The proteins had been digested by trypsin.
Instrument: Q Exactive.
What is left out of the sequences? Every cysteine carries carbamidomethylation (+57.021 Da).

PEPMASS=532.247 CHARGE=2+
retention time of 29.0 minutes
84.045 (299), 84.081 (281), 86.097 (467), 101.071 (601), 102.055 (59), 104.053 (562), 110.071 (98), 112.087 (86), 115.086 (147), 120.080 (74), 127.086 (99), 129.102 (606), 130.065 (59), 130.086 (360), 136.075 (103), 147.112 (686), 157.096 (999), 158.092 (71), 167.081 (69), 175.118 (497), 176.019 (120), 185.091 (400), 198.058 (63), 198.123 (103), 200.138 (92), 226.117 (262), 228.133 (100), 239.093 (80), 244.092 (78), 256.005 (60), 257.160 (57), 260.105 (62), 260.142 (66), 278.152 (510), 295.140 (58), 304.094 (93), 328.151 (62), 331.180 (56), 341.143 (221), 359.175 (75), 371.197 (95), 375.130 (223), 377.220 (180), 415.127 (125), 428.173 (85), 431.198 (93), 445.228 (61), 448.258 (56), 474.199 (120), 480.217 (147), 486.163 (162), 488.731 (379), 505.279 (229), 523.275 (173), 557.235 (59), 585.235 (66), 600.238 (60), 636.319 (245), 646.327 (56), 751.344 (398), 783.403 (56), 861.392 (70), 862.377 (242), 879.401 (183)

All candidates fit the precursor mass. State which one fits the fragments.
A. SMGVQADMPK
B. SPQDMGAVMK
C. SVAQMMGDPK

Answer: B
The matched b and y ions number 2 for A, 11 for B and 2 for C.

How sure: confident, 99%
Identified fragments: y1 = 147.11, y2 = 278.15, y3 = 377.22, y4 = 448.26, y5 = 505.28, y6 = 636.32, y7 = 751.34, y8 = 879.40, y9++ = 488.73, b2 = 185.09, b4 = 428.17, y1-H2O = 129.10, y1-NH3 = 130.09, y2-H2O = 260.14, y8-H2O = 861.39, y8-NH3 = 862.38, y8-H2O++ = 431.20, y9-NH3++ = 480.22, b2-H2O = 167.08, b3-H2O = 295.14, a2 = 157.10, internal-PQ-CO = 198.12, internal-PQ = 226.12, internal-GAV = 228.13, internal-QD = 244.09, internal-MGA = 260.11, internal-DMG = 304.09, internal-PQD = 341.14, internal-MGAV = 359.18, internal-QDM = 375.13, internal-PQDMGA = 600.24, Imm-Q-NH3 = 84.05, Imm-K-NH3 = 84.08, Imm-Q = 101.07, Imm-M = 104.05